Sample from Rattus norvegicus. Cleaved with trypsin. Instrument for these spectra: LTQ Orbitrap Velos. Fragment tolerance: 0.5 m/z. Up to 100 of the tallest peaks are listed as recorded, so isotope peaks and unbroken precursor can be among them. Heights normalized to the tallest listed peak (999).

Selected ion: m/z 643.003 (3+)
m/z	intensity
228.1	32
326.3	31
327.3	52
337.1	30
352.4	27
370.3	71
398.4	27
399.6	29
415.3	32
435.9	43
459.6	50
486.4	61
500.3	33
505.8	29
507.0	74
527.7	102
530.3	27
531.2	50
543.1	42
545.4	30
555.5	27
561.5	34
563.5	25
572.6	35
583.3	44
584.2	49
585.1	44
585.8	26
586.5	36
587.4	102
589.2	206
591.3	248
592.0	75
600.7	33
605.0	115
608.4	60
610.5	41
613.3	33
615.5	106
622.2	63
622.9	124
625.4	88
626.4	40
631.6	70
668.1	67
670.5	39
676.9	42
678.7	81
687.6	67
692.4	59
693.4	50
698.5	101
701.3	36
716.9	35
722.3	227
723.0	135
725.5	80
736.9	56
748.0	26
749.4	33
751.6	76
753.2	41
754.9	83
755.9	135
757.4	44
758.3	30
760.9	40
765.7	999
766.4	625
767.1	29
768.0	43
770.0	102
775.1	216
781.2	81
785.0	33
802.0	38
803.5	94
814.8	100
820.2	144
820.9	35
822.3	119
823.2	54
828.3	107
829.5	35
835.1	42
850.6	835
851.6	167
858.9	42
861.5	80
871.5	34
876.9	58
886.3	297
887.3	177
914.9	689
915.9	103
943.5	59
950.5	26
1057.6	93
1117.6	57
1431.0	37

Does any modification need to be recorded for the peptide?
Yes, the peptide has carbamidomethylation on C9 and carbamidomethylation on C18.

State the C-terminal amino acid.
C, cysteine.

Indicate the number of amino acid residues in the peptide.
18 residues long.

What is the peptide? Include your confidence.
VGAGLSSLC(cam)LVLSTRPHC(cam)
Certainty: very high, 99%
Lower-ranked matches: none found

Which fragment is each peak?
y13++ 765.7, y15++ 850.6, y17++ 914.9, y16++ 886.3, y16+++ 591.3, y12++ 722.3, y14++ 822.3, b11+ 1057.6, y11++ 678.7, y6+ 757.4, b3+ 228.1, b5+ 398.4

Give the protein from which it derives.
Putative hydrolase DDAH2 (Ddah2, Q6MG60), residues 268 to 285; number of other genes with the same peptide: 1.

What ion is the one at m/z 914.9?
m/z 914.9 is y17++: the last 17 residues (GAGLSSLCLVLSTRPHC), charge 2+.